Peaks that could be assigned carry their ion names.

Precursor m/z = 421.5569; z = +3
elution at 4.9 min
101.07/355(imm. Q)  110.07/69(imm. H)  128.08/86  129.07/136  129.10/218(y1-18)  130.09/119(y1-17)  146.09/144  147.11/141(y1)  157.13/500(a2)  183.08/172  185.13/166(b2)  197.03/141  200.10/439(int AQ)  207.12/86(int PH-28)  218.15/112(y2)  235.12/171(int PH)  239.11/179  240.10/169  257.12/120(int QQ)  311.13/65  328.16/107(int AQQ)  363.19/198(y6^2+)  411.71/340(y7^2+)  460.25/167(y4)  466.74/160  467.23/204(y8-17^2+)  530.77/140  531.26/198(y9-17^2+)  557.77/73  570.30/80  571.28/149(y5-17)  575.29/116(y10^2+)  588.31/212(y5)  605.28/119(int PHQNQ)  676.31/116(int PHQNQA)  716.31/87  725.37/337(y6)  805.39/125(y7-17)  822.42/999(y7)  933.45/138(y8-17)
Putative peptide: LAQQPHQNQAK - firm, 99%
Modifications: none; Molecular formula: C53H87N19O17; Bonds covered: 8 of 10; Taxon: Homo sapiens; Precursor neutral mass: 1261.649 Da; Stretches of unproven order: N8-Q9

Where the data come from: Derived from Homo sapiens. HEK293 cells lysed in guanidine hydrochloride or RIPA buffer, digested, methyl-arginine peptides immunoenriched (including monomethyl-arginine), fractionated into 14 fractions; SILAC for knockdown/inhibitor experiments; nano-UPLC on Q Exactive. Sample details: strain: HEK293; material: cells; extract: total proteome; method: SILAC labelling; fraction: 03. The digest was prepared with trypsin. MS2 fragmentation method: HCD.